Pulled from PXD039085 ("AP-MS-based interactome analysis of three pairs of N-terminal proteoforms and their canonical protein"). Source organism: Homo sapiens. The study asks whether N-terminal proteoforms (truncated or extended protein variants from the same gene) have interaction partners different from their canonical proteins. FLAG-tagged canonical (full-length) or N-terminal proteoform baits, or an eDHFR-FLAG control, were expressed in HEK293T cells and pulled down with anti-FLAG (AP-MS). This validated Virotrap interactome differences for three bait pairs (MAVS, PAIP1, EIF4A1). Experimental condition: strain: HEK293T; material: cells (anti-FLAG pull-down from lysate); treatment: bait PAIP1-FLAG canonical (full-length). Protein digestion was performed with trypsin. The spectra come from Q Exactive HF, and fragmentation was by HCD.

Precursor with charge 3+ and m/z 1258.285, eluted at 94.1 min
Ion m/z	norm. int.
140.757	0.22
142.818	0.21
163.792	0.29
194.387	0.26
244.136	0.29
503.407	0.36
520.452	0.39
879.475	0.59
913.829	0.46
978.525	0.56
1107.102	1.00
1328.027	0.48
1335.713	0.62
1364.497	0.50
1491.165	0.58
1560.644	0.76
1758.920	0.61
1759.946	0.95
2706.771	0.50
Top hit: GLPNGGGGGGGSGSSSSSAEPPLFPDIVELNVGGQVYVTR [uncertain]
What each peak is:
879.475 y8
978.525 y9
1758.920 y16
1107.102 y20^2+
1560.644 b20